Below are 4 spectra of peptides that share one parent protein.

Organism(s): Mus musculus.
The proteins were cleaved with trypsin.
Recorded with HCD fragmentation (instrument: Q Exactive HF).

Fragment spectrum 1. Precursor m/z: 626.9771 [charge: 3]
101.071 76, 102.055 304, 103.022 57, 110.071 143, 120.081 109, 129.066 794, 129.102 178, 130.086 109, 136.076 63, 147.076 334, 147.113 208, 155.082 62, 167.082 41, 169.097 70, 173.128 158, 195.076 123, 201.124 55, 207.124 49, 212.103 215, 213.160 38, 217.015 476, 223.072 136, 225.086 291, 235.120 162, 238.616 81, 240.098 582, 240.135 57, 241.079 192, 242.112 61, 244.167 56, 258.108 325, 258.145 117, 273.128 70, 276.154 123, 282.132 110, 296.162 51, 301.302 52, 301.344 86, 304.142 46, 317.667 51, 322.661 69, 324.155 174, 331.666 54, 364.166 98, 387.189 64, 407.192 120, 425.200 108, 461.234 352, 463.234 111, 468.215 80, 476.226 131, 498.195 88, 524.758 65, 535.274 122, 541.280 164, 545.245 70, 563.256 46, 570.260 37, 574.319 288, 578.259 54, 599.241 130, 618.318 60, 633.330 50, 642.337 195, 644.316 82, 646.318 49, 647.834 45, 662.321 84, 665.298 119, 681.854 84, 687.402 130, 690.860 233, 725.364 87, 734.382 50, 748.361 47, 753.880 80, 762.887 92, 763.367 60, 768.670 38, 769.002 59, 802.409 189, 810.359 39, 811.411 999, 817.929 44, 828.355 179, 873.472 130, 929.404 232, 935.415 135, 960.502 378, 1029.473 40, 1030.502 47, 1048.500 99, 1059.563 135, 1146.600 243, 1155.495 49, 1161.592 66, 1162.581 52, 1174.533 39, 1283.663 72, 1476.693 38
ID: EQPGSPHSVSGEILGQEK, 99%
Explained peaks:
101.071: imm. Q
102.055: a(1)
110.071: imm. H
129.102: y(1)-H2O
130.086: y(1)-NH3
147.113: y(1)
155.082: internal-PG
207.124: internal-PH-CO
235.120: internal-PH
240.098: b(2)-H2O
241.079: b(2)-NH3
242.112: internal-PGS
258.108: b(2)
258.145: y(2)-H2O
276.154: y(2)
387.189: y(3)-NH3
461.234: y(4)
476.226: internal-PGSPH
541.280: y(16)^3
563.256: internal-PGSPHS
574.319: y(5)
578.259: b(6)-H2O
633.330: y(12)-H2O^2
642.337: y(12)^2
681.854: y(13)-H2O^2
687.402: y(6)
690.860: y(13)^2
725.364: y(14)-H2O^2
734.382: y(14)^2
753.880: y(15)-H2O^2
762.887: y(15)^2
802.409: y(16)-H2O^2
811.411: y(16)^2
873.472: y(8)
960.502: y(9)
1059.563: y(10)
1146.600: y(11)
1283.663: y(12)

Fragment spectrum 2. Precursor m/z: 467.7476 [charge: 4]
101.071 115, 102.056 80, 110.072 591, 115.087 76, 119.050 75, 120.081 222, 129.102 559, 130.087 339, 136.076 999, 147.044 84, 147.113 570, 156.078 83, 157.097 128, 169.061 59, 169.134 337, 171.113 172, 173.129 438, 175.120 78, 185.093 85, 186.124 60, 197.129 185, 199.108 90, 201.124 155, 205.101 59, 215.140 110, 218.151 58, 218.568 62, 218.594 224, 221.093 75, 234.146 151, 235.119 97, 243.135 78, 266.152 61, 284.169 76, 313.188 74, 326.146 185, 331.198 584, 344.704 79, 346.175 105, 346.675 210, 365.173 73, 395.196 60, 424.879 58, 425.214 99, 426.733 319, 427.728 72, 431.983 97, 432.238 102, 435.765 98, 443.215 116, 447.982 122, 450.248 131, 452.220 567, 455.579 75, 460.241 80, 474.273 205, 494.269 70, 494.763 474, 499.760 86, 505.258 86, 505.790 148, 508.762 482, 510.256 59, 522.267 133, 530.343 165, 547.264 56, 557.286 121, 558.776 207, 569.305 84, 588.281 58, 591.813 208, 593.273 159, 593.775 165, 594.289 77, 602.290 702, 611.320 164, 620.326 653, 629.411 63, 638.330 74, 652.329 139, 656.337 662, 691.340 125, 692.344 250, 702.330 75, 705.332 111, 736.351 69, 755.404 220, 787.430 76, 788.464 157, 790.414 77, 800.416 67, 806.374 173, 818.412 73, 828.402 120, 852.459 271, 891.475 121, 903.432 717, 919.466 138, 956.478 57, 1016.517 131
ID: PTYRSPSGGLPVSTHPSK, 99%
Explained peaks:
110.072: imm. H
129.102: y(1)-H2O
130.087: y(1)-NH3
136.076: imm. Y
147.113: y(1)
157.097: y(3)-H2O^2
169.134: internal-PV-CO
171.113: a(2)
185.093: internal-SP
197.129: internal-PV
199.108: b(2)
234.146: y(2)
235.119: internal-HP
313.188: y(3)-H2O
326.146: internal-STH
331.198: y(3)
395.196: b(7)^2
425.214: internal-VSTH
426.733: y(8)^2
443.215: b(9)-H2O^2
450.248: y(4)-H2O
452.220: b(9)^2
474.273: y(9)-H2O^2
499.760: b(10)-H2O^2
508.762: b(10)^2
522.267: internal-PVSTH
557.286: b(11)^2
569.305: y(5)
588.281: b(5)-NH3
638.330: y(6)-H2O
656.337: y(6)
692.344: b(14)-NH3^2
755.404: y(7)
828.402: b(8)-H2O
852.459: y(8)
903.432: b(9)
1016.517: b(10)

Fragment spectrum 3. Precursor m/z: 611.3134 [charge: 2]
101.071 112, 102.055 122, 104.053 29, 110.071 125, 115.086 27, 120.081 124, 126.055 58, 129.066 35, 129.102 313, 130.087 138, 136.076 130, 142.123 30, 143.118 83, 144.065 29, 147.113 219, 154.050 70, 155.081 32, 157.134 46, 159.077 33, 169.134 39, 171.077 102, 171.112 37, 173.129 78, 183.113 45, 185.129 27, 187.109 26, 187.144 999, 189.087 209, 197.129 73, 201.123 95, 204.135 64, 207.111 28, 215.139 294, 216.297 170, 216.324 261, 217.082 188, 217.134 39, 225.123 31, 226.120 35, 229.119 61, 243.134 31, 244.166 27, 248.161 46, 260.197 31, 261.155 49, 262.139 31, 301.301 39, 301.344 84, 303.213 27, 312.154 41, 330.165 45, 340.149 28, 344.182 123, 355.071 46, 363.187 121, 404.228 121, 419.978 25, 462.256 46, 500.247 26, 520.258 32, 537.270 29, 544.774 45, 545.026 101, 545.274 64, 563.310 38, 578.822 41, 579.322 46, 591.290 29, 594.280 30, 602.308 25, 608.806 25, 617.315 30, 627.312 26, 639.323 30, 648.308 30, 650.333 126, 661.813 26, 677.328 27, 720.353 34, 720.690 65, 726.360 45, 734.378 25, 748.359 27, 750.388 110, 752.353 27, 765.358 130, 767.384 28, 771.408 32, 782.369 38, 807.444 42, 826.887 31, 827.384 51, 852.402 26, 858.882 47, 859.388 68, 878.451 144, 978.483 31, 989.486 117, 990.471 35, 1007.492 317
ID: TIELN(+0.98)STVTDK, 99%
Explained peaks:
102.055: imm. E
129.102: y(1)-H2O
130.087: y(1)-NH3
147.113: y(1)
187.144: a(2)
197.129: b(2)-H2O
215.139: b(2)
262.139: y(2)
344.182: b(3)
363.187: y(3)
462.256: y(4)
563.310: y(5)
602.308: precursor-H2O^2
650.333: y(6)
765.358: y(7)
878.451: y(8)
989.486: y(9)-H2O
990.471: y(9)-NH3
1007.492: y(9)

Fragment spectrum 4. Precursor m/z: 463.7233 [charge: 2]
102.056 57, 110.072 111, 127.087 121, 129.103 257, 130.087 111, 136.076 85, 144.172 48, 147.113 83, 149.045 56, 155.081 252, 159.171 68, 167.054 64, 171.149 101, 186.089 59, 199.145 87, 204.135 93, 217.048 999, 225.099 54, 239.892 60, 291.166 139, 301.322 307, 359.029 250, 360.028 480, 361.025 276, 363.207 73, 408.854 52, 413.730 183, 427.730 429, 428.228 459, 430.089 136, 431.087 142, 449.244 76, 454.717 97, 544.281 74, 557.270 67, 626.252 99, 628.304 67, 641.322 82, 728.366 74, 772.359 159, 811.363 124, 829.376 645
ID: PGGSAEHSGK, 90%
Explained peaks:
102.056: imm. E
110.072: imm. H
127.087: a(2)
129.103: y(1)-H2O
130.087: y(1)-NH3
147.113: y(1)
155.081: b(2)
204.135: y(2)
291.166: y(3)
428.228: y(4)
454.717: precursor-H2O^2
557.270: y(5)
628.304: y(6)
772.359: y(8)
811.363: y(9)-H2O
829.376: y(9)

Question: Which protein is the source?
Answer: Protein piccolo (Pclo, Q9QYX7).